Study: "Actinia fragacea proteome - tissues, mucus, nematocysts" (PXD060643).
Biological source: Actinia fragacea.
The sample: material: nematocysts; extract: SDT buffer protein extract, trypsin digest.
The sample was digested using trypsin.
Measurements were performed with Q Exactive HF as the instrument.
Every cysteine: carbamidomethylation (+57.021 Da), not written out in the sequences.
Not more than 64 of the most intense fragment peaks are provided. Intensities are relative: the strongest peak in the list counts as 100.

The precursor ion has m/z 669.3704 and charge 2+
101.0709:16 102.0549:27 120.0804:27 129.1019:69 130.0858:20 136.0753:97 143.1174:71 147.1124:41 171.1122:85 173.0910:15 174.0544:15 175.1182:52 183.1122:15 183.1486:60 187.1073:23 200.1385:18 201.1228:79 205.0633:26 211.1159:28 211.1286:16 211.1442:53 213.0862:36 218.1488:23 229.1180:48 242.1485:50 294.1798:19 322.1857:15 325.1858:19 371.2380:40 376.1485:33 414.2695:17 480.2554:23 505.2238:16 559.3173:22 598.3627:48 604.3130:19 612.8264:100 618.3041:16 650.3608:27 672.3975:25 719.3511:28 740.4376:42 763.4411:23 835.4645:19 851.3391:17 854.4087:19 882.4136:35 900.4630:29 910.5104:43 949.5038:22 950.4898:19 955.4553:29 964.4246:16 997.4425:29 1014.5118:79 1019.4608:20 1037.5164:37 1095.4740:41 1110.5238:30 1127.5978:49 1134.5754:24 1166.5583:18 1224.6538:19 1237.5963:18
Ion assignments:
175.1182,y1
183.1486,a2
211.1442,b2
325.1858,PLN internal
371.2380,y3
598.3627,y6
604.3130,y12-17^2
612.8264,y12^2
740.4376,y8
900.4630,y9
1014.5118,y10
1127.5978,y11
1224.6538,y12
Proposed sequence: IPLNCAAGAVPVR (prob. 99%)
Modifications: only the fixed ones | Molecular formula: C58H100N18O16S | Monoisotopic mass: 1336.7285 Da | Error: -1.7 ppm | Explained intensity: 28% | Bond coverage: 8 of 12 | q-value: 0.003 | From protein: Microfibrillar-associated protein 1-like (LOC116297320, A0A6P8I0Z0) | Precursor neutral mass: 1336.726 Da | Order not shown by the fragments: G8-V10, P11-V12
Probably co-isolated: EVIDYTLDQDK, charge 2, m/z 669.83; its peaks: y1 147.1124, b2 229.1180, y4 505.2238, y5 618.3041, y6 719.3511, y7 882.4136, y8 997.4425, y9 1110.5238